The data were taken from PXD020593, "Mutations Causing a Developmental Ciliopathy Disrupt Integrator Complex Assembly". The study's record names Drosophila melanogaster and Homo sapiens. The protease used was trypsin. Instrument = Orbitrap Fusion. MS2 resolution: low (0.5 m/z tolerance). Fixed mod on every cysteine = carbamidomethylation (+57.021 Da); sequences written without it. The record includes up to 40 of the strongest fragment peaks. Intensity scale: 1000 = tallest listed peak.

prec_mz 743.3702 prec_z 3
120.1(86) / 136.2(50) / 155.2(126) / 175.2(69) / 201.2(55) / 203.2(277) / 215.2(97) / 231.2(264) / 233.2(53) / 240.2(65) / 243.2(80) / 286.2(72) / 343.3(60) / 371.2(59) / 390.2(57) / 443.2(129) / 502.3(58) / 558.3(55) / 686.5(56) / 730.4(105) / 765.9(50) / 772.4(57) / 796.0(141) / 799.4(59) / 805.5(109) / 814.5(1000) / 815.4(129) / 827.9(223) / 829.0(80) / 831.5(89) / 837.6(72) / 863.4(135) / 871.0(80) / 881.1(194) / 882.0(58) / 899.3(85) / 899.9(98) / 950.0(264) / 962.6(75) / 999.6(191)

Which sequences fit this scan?
#1 VMVTGLPASGSWQDLKDHMR (confidence 99%)

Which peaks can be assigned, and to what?
y1 at 175.2; a2 at 203.2; b2 at 231.2; y3 at 443.2; y4 at 558.3; y5 at 686.5; y12^2 at 730.4; y13^2 at 765.9; y6 at 799.4; y14-18^2 at 805.5; y14^2 at 814.5; y15^2 at 871.0; y16^2 at 899.3; y17^2 at 950.0; y18^2 at 999.6

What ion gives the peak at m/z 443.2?
What appears at m/z 443.2 is y3, namely the last 3 residues (HMR), charge 1+.

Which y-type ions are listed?
y1, y3, y4, y5, y6, y12, y13, y14, y15, y16, y17 and y18.